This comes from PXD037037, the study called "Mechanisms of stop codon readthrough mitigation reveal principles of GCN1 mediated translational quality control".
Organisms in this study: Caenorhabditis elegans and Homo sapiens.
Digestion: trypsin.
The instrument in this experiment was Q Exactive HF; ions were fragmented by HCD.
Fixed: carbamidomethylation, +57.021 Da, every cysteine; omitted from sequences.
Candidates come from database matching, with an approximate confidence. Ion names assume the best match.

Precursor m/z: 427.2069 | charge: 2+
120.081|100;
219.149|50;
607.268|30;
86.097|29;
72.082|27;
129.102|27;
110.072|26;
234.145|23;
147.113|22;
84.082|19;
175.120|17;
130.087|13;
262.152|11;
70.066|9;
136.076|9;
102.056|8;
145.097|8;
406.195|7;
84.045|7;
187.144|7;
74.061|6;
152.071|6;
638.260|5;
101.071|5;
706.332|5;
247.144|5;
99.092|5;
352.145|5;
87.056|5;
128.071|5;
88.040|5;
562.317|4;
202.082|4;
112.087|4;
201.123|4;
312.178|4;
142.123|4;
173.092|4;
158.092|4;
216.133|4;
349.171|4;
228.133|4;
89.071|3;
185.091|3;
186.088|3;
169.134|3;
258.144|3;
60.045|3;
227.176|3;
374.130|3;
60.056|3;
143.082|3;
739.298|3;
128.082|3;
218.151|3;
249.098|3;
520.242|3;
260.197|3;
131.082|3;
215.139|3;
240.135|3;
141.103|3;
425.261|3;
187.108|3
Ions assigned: 147.113: y1 +K | 234.145: y2 +S | 349.171: y3 +D | 406.195: y4 +G | 520.242: y5 +N | 607.268: y6 +S | 706.332: y7 +V | 247.144: b2 +FV | 129.102: y1-H2O | 130.087: y1-NH3 | 216.133: y2-H2O | 219.149: a2 | 187.108: internal VS | 202.082: internal SN | 374.130: internal SNGD | 60.045: immonium S | 72.082: immonium V | 84.082: immonium K-NH3 | 87.056: immonium N | 88.040: immonium D | 120.081: immonium F
Proposed peptides: {"FVSNGDSK": "almost certain"}
Elemental formula: C36H56N10O14
Monoisotopic mass: 852.3977 Da
Matched intensity: 59%
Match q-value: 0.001
Order not shown by the fragments: none